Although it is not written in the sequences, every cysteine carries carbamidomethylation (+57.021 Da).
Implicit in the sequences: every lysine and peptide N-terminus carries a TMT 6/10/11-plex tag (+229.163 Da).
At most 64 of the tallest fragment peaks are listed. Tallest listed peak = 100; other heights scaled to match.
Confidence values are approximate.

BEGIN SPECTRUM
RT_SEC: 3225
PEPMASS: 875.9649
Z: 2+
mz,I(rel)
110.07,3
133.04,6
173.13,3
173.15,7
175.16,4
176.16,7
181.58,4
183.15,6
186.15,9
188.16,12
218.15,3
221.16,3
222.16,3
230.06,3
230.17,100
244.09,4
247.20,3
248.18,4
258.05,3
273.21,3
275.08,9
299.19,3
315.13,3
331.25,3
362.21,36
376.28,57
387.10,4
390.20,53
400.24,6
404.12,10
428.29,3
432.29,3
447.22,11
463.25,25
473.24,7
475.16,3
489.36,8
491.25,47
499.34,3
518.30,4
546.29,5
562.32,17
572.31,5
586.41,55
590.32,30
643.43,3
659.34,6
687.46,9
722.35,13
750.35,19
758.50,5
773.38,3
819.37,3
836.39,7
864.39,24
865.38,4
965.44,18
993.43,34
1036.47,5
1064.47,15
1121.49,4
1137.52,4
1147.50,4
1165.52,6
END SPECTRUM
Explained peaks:
- 376.28: y1
- 489.36: y2
- 586.41: y3
- 687.46: y4
- 758.50: y5
- 390.20: b1
- 491.25: b2
- 590.32: b3
- 750.35: b4
- 864.39: b5
- 993.43: b6
- 1064.47: b7
- 1165.52: b8
- 473.24: b2-H2O
- 572.31: b3-H2O
- 1147.50: b8-H2O
- 362.21: a1
- 463.25: a2
- 562.32: a3
- 722.35: a4
- 836.39: a5
- 965.44: a6
- 1036.47: a7
- 1137.52: a8
- 244.09: internal-NE
- 275.08: internal-CN
- 315.13: internal-NEA
- 404.12: internal-CNE
- 475.16: internal-CNEA
- 133.04: imm C(cam)
- 230.17: whole tag
Best match: CTVCNEATPIK
Estimated probability: 0.99
Modifications: only the fixed ones
Chemical formula: C68[13C]8H129N17[15N]2O23S2
Theoretical neutral mass: 1749.9159 Da
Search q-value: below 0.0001
Taxon: Mus musculus
Measured neutral mass: 1749.915 Da
Order not shown by the fragments: none

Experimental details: Sample organism: Mus musculus. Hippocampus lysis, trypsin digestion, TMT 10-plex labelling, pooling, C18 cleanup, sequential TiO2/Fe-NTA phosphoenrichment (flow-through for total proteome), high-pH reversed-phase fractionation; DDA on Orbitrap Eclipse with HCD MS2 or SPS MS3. Sample conditions: strain: C57BL/6J background; material: hippocampus; time: postnatal day 20; extract: total proteome (phospho-enrichment flow-through), high-pH reversed-phase fraction; tmt mix: 5 control and 5 Ndr1/2 double knockout hippocampi; fraction: high-pH fraction 4. Proteins were digested with trypsin. For these measurements the instrument was Orbitrap Eclipse and fragmentation was done by HCD.